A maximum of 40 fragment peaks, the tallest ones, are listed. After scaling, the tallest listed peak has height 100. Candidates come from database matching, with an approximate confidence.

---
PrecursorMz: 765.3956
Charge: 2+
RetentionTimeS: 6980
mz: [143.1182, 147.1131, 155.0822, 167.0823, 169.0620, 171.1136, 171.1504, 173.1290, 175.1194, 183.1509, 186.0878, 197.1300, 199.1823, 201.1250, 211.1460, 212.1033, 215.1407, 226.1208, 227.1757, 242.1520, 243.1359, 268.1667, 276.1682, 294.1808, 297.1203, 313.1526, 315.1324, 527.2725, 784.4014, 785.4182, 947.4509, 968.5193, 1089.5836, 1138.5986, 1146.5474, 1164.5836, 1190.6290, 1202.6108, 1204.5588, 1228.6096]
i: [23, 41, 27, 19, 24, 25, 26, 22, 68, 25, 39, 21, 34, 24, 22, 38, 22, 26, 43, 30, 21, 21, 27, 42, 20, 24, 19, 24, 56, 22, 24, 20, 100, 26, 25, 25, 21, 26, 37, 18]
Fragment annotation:
  147.1131 y1
  226.1208 b2
  294.1808 y2
  1089.5836 y9
  1190.6290 y10
Suggested sequence: [Carbamidomethyl]-APNTPDVLEIEFK, 35%
Measured neutral mass: 1528.777 Da

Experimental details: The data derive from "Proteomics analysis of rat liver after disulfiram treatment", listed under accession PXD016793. In terms of species, the sample is from Rattus norvegicus. Experimental condition: strain: Sprague-Dawley; material: liver; treatment: disulfiram; dose: 100 mg/kg body weight; medium: standard diet; time: 12 weeks. The sample was digested using trypsin. The measurements used Q Exactive as the mass spectrometer and HCD for fragmentation.